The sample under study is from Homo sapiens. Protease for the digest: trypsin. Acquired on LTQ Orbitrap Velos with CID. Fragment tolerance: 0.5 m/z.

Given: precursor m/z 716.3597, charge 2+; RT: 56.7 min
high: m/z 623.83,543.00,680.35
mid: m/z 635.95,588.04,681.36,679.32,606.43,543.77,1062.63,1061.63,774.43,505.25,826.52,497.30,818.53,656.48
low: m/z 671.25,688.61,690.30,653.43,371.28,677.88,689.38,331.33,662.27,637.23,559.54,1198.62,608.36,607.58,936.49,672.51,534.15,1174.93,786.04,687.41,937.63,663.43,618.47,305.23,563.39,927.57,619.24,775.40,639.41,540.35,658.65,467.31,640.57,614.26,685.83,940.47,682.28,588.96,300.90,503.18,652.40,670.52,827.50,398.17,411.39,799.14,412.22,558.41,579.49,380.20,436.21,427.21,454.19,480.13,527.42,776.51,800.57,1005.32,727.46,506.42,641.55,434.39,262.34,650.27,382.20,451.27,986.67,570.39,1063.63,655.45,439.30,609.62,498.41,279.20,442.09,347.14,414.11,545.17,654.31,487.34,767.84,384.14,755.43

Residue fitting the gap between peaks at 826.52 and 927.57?
Gap: 101.05 | Match: threonine (T) | Residue mass: 101.05

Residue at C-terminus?
K (lysine).

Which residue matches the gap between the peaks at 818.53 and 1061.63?
A residue mass of 243.03, that of tyrosine (Y) with phosphorylation, matches the observed gap of 243.10.

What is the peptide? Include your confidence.
DAAIY[+79.9663]LVTSLASK
Confidence: confident

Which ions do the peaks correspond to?
305.23 y3; 371.28 b4; 487.34 y5-H2O; 505.25 y5; 506.42 y5 isotope; 588.04 y10²⁺; 606.43 y6; 607.58 y6 isotope; 614.26 b5; 623.83 y11²⁺; 727.46 b6; 800.57 y8-H2O; 818.53 y8; 826.52 b7; 827.50 b7 isotope; 927.57 b8; 1061.63 y9; 1198.62 b11

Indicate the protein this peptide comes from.
Exportin-2 (CSE1L, P55060), residues 428 to 440.